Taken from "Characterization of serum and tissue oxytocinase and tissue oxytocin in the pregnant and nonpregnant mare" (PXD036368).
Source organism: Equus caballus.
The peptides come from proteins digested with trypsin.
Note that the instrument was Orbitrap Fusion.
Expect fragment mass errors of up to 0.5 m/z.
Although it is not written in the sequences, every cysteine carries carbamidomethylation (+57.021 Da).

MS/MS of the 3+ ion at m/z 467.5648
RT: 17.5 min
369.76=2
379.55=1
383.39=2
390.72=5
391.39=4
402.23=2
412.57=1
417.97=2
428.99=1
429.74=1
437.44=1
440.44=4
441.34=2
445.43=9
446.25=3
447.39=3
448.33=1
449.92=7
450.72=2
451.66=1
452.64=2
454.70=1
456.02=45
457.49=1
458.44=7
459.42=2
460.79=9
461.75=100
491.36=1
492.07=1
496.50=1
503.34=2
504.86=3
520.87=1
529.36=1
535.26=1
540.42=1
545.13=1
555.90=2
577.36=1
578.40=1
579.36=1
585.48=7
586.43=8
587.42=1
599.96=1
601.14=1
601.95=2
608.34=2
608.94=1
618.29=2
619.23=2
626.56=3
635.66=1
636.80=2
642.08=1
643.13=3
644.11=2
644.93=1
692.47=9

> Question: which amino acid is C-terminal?
R = arginine.

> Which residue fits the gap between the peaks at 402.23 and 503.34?
The match is threonine (T): gap 101.11, residue mass 101.05.

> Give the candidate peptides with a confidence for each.
QTYDKFDTNLR
Estimated confidence: 99%

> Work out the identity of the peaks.
402.23,y3
503.34,y4
504.86,y8++
586.43,y9++
461.75,parent-H2O+++

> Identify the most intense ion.
Peak m/z 461.75 -> parent-H2O+++: the whole peptide after loss of water.

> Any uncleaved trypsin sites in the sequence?
Yes, 1: after K5.